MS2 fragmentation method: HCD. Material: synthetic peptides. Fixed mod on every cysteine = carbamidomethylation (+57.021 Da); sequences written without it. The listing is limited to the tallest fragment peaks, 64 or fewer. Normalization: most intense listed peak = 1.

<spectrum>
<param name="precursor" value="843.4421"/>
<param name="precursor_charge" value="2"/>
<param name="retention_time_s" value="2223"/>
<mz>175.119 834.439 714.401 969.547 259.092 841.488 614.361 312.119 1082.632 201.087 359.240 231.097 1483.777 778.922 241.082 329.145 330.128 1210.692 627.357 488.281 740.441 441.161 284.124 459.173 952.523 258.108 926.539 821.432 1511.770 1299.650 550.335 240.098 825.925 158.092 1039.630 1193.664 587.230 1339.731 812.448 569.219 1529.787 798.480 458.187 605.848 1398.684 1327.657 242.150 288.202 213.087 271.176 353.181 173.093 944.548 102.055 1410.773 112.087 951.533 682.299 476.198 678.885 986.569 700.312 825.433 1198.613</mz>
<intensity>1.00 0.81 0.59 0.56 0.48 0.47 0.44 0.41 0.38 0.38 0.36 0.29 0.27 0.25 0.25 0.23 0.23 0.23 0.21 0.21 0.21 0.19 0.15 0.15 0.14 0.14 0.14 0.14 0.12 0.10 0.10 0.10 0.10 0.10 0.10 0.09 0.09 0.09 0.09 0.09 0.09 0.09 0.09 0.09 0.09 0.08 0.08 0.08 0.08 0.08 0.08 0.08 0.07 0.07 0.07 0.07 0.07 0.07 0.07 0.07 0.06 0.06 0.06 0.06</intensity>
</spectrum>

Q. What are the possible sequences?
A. EEAEQLQTLREALR (confidence 99%)

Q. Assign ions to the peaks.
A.
102.055 → a1
112.087 → immonium R-NH3
158.092 → y1-NH3
173.093 → EA-CO internal
175.119 → y1
201.087 → EA internal
231.097 → a2
240.098 → EQ-H2O internal
241.082 → b2-H2O
242.150 → QL internal
258.108 → EQ internal
259.092 → b2
271.176 → y2-NH3
288.202 → y2
312.119 → b3-H2O
329.145 → AEQ internal
330.128 → b3
359.240 → y3
441.161 → b4-H2O
458.187 → EAEQ internal
459.173 → b4
488.281 → y4
550.335 → y9^2
569.219 → b5-H2O
587.230 → b5
605.848 → y10-NH3^2
614.361 → y10^2
627.357 → y5-NH3
678.885 → y11^2
682.299 → b6-H2O
700.312 → b6
714.401 → y12^2
740.441 → y6-NH3
778.922 → y13^2
834.439 → precursor-H2O^2
841.488 → y7-NH3
969.547 → y8-NH3
986.569 → y8
1082.632 → y9-NH3
1198.613 → b10
1210.692 → y10-NH3
1299.650 → a11
1327.657 → b11
1339.731 → y11-NH3
1398.684 → b12
1410.773 → y12-NH3
1483.777 → a13
1511.770 → b13

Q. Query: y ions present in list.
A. y1, y2, y3, y4, y8, y9, y10, y11, y12 and y13.